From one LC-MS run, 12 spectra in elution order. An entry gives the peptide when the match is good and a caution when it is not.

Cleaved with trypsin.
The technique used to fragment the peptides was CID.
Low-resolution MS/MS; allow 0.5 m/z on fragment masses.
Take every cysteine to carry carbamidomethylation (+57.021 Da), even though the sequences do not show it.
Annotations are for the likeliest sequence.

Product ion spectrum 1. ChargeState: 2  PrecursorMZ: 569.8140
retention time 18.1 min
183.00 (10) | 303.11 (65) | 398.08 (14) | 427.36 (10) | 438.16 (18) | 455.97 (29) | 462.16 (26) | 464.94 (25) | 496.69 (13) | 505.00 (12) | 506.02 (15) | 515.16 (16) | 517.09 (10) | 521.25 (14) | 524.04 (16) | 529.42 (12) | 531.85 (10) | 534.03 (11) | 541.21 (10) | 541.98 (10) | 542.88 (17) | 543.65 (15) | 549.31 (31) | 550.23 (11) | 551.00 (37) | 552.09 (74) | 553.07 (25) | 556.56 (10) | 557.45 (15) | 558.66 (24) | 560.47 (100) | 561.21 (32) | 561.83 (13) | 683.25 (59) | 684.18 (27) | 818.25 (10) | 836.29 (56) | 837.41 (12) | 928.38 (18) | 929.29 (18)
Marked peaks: 183.00: a2, 303.11: y2, 438.16: b5-H2O, 515.16: y4, 521.25: y10²⁺, 560.47: prec-H2O²⁺, 683.25: y6, 684.18: y6 M+1, 818.25: b9-H2O, 836.29: b9, 837.41: b9 M+1, 928.38: y9
Match: PLSGTPAPN[+0.9840]KR, 99%
Theoretical neutral mass: 1137.6142 Da | Order not shown by the fragments: S3-T5, P6-A7, P8-N9, K10-R11

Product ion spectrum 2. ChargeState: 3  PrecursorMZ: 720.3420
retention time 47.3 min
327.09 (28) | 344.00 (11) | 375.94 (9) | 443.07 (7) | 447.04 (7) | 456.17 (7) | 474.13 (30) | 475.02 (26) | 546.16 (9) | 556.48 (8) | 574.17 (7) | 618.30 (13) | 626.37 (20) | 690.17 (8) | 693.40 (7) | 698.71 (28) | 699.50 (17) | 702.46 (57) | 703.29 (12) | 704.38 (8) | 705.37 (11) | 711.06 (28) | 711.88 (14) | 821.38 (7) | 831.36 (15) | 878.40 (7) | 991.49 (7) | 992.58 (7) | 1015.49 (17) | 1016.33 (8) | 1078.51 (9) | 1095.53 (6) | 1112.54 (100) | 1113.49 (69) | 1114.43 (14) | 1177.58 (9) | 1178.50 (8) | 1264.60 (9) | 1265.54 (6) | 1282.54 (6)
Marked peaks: 327.09: b3-H2O, 447.04: y8²⁺, 618.30: b6, 690.17: y6, 705.37: b7, 992.58: b20²⁺, 1078.51: b11
Match: SRTGSESSQTGTSTTSSRNAR isolated at M+1, 80%; other, 20%

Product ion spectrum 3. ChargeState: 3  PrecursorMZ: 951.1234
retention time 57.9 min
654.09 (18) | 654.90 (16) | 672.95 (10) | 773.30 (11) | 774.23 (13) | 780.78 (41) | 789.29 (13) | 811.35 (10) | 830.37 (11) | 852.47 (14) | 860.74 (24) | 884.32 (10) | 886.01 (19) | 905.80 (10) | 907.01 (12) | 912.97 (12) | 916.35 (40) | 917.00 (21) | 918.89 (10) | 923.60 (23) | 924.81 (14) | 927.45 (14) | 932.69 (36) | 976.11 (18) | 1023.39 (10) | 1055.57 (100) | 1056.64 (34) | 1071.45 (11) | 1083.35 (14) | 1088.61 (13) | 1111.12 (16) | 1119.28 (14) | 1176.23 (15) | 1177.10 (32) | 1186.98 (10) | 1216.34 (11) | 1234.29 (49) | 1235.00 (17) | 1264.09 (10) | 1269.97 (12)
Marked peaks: 860.74: y23³⁺, 884.32: y24³⁺, 932.69: y17-H2O²⁺, 1055.57: y19²⁺
Match: EAALNNQPMQVM[+15.9949]AEPSNEPAPALFHK isolated at M+1, 30%; EAALNN[+0.9840]QPMQVM[+15.9949]AEPSNEPAPALFHK, 10%; other, 60%

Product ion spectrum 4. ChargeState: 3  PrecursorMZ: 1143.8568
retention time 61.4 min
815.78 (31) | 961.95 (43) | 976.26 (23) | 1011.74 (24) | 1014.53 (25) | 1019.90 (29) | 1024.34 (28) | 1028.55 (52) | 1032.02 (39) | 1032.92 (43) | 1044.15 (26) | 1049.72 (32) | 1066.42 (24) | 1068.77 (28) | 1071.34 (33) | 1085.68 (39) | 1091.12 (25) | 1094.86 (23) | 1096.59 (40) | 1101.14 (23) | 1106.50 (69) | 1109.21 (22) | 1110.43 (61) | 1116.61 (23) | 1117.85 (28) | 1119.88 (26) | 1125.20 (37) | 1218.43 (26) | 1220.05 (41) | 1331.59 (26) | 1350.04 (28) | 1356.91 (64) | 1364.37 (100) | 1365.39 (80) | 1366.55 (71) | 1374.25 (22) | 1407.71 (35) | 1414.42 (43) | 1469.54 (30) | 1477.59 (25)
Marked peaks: 961.95: y17²⁺, 1028.55: y26³⁺, 1032.92: b17²⁺, 1110.43: y19²⁺, 1218.43: y21²⁺ or b21²⁺, 1356.91: y23²⁺
Match: ESEKENYLSEHCPPLHIPGSMSEVQ[+0.9840]ELCK isolated at M+1, 40%; ESEKEN[+0.9840]YLSEHCPPLHIPGSMSEVQELCK isolated at M+1, 35%; ESEKEN[+0.9840]YLSEHCPPLHIPGSMSEVQ[+0.9840]ELCK, 5%; other, 20%

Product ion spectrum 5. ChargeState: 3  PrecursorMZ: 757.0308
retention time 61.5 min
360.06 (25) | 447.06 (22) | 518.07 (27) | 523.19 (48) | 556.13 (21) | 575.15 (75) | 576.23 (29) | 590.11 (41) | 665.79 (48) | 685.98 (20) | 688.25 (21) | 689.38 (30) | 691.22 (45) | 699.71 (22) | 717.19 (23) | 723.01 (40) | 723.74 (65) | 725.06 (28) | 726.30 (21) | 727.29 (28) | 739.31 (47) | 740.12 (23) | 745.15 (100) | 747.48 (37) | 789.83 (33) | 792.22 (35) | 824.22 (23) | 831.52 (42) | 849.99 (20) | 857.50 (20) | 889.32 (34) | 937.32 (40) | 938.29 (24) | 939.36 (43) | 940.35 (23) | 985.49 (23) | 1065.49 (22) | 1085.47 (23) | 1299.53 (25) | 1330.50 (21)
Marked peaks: 556.13: b5, 590.11: y6, 665.79: b13²⁺, 691.22: y7, 727.29: y15²⁺, 739.31: b14²⁺, 789.83: b15²⁺, 792.22: y8, 831.52: b16-H2O²⁺, 857.50: y17²⁺, 939.36: y9, 940.35: y9 M+1, 1330.50: b13
Match: IVNDNPYGN[+0.9840]GTAIFTTN[+0.9840]GATAR, 85%; other, 15%
Theoretical neutral mass: 2268.0659 Da | Order not shown by the fragments: I1-N5, P6-Y7, G8-I13, N17-R22

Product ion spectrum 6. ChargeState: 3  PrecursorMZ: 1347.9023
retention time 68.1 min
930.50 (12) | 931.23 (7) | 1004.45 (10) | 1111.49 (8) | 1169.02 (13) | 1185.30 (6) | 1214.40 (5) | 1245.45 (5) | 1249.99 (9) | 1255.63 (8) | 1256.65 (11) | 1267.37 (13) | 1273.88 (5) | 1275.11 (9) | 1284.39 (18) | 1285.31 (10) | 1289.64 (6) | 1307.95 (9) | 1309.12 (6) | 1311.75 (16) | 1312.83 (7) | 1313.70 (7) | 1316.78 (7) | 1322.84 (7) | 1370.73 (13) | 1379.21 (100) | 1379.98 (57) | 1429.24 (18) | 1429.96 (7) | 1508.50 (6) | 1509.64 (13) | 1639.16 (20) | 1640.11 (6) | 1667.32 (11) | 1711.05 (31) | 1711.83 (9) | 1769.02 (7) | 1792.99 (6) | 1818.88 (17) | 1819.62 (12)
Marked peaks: 930.50: y16²⁺, 1111.49: y19²⁺, 1169.02: y20²⁺, 1185.30: b10, 1255.63: y32³⁺, 1256.65: a11, 1284.39: b11, 1285.31: b11 M+1, 1379.21: y23²⁺, 1508.50: y25²⁺, 1639.16: y27²⁺, 1667.32: y28²⁺, 1711.05: y29²⁺, 1818.88: y31²⁺, 1819.62: b15
Match: YIQTDSGPYCVPCYDNTFANTCAECQQLIGHDSR isolated at M+1, 80%; other, 20%

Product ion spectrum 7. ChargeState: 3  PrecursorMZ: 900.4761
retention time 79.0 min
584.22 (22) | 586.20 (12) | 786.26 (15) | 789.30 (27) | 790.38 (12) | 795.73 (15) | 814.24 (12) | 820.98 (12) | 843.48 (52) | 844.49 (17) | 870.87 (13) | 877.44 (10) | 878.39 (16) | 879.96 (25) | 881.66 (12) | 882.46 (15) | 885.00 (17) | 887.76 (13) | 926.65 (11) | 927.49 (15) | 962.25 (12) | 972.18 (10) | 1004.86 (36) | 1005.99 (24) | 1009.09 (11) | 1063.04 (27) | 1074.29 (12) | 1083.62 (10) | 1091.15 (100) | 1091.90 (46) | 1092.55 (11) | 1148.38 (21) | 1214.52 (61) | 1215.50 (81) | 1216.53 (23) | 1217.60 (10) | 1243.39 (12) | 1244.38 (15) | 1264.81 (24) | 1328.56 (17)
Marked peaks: 820.98: y14²⁺, 843.48: y23³⁺, 877.44: y15²⁺, 926.65: b18²⁺, 1004.86: y18²⁺, 1063.04: y19²⁺, 1091.15: y20²⁺ or b21²⁺, 1264.81: y23²⁺
Match: AVSFIGN[+0.9840]GVVIHLPGLFEEAEKNEK isolated at M+1, 70%; other, 30%

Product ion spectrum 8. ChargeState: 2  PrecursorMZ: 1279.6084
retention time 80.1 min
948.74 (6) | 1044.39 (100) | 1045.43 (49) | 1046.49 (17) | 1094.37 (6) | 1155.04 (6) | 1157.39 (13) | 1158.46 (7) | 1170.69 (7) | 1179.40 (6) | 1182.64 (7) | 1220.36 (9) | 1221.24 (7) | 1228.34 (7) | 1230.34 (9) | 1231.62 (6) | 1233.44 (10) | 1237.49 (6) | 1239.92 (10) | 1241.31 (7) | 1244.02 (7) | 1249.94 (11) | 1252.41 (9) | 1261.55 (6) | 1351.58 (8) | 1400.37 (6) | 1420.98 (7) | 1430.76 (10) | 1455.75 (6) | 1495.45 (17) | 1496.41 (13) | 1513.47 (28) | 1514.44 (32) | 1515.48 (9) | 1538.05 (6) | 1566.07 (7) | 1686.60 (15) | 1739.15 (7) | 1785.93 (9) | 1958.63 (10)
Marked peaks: 1044.39: y9, 1045.43: y9 M+1, 1157.39: y10, 1158.46: y10 M+1, 1179.40: y22²⁺, 1252.41: y11-H2O, 1400.37: b15, 1495.45: b16-H2O, 1513.47: b16, 1514.44: y13, 1515.48: y13 M+1, 1686.60: y15, 1785.93: y16
Match: AGAGEVN[+0.9840]GDVGDEDLLPGYLNDIPR isolated at M+1, 75%; other, 25%

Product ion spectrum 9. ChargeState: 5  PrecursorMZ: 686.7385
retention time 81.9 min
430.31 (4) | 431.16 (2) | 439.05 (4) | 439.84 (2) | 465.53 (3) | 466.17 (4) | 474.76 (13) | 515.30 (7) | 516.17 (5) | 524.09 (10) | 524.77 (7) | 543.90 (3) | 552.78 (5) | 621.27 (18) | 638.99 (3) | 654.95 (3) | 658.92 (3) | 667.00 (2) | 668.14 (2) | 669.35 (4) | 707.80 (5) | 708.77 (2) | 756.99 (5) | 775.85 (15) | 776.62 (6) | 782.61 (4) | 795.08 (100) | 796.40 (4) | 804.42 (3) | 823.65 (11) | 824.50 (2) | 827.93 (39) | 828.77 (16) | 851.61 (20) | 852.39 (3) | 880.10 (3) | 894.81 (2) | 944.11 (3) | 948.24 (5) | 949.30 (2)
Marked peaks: 474.76: b8²⁺, 524.09: b9²⁺, 775.85: y19³⁺, 795.08: y20³⁺ or y12²⁺, 823.65: y13²⁺, 827.93: y21³⁺, 851.61: y22³⁺, 880.10: y14²⁺, 944.11: y15²⁺
Match: FRQDSNEAVGGFFSQIGQLYMVHHLWAYK isolated at M+1, 90%
Theoretical neutral mass: 3427.6561 Da | Order not shown by the fragments: F1-E7, G11-S14, G17-K29

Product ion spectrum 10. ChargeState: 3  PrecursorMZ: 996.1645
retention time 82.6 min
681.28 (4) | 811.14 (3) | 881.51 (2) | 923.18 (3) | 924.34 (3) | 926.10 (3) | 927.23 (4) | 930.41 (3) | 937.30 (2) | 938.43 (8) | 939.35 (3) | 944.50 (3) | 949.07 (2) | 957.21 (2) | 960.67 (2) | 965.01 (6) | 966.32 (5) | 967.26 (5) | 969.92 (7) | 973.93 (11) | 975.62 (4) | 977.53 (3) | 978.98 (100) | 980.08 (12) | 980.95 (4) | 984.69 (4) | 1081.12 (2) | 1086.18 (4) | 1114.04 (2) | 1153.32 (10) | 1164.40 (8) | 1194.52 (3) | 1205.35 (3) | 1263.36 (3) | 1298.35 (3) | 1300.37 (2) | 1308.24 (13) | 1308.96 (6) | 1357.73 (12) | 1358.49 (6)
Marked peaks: nothing assigned
Match: unassigned

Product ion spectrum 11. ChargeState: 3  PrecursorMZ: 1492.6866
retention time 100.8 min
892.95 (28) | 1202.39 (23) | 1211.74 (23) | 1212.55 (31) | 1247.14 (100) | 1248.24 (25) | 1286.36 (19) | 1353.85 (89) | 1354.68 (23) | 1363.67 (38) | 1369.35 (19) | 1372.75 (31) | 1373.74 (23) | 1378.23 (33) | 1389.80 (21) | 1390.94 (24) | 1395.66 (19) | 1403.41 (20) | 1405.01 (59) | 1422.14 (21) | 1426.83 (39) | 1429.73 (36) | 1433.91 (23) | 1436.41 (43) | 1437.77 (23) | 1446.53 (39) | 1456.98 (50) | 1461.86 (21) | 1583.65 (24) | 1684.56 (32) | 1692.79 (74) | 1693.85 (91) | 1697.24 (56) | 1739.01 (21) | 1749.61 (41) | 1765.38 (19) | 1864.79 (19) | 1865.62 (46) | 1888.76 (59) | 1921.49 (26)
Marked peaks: 1211.74: y21²⁺, 1212.55: y10, 1247.14: y22²⁺, 1353.85: y24²⁺, 1372.75: y11, 1373.74: y11 M+1, 1403.41: y25²⁺, 1429.73: y38³⁺, 1692.79: y30²⁺, 1749.61: y31²⁺, 1864.79: y33²⁺
Match: TSVSEMLETLSDDDFVNVASFNSNAQDVSCFQHLVQ[+0.9840]ANVR isolated at M+1, 30%; TSVSEMLETLSDDDFVNVASFNSN[+0.9840]AQDVSCFQHLVQANVR isolated at M+1, 15%; other, 55%

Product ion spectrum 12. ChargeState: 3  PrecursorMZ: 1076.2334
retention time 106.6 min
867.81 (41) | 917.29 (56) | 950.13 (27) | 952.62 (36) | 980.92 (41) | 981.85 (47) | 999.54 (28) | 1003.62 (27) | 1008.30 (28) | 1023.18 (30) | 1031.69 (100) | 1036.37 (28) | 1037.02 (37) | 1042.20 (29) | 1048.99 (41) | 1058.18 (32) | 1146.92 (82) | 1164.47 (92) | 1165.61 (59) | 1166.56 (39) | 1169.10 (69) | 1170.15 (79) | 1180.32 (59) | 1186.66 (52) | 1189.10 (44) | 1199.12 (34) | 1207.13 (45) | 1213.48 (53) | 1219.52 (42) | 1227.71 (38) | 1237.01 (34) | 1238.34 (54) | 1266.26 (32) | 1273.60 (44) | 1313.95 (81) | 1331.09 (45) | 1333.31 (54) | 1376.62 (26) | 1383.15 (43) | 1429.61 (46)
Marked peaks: 867.81: b15²⁺, 917.29: b16²⁺, 952.62: b17²⁺, 980.92: b18²⁺, 1003.62: y26-H2O³⁺ or y26-NH3³⁺, 1031.69: b19²⁺, 1164.47: y9, 1165.61: y9 M+1, 1376.62: y12-NH3
Match: SIEVLKEYDVMLLAEVAGTPPFEITWFK isolated at M+1, 60%; other, 40%